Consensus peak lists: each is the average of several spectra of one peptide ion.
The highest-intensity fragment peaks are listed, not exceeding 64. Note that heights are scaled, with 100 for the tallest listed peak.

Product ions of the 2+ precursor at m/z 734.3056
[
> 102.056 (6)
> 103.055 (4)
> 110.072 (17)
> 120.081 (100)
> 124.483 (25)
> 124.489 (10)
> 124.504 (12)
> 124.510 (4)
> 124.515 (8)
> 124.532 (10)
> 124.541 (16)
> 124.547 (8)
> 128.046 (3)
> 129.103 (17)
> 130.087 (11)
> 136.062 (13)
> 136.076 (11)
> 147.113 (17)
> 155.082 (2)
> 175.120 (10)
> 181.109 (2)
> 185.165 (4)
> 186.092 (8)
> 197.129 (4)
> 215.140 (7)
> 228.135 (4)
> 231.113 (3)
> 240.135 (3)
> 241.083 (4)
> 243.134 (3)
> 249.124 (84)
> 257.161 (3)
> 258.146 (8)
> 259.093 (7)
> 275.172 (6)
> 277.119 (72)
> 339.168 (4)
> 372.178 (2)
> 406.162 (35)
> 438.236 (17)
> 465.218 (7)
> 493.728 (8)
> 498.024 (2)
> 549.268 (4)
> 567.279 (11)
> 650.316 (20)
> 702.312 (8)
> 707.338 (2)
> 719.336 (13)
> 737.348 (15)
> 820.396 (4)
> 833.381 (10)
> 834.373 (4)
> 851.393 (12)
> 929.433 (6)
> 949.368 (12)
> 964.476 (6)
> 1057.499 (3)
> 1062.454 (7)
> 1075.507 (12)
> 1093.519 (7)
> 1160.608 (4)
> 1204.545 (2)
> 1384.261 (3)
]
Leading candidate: FEELNST[+79.9663]EYQK
Reliability: 80%
Other possibilities: FEELNS[+79.9663]TEYQK (confidence 20%)
Positional isomers that this scan does not fully resolve.
Source protein: Energy-dependent translational throttle protein EttA (ettA, P0A9W3); Location: 294-304
Fragment matches (first sequence): 102.056 immonium E; 120.081 immonium F; 129.103 y1-H2O; 130.087 y1-NH3; 136.076 immonium Y; 147.113 y1; 215.140 internal-EL-CO; 228.135 internal-LN; 241.083 internal-EE-H2O; 243.134 internal-EL; 249.124 a2; 257.161 y2-H2O; 258.146 y2-NH3; 259.093 internal-EE; 275.172 y2; 277.119 b2; 372.178 internal-EEL; 406.162 b3; 438.236 y3; 549.268 y4-H2O; 567.279 y4; 650.316 y5-H3PO4; 702.312 b6-H2O; 737.348 y6-H3PO4; 851.393 y7-H3PO4; 949.368 y7; 964.476 y8-H3PO4; 1062.454 y8; 1093.519 y9-H3PO4

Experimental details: The sample material stems from Escherichia coli. Ions fragmented via HCD.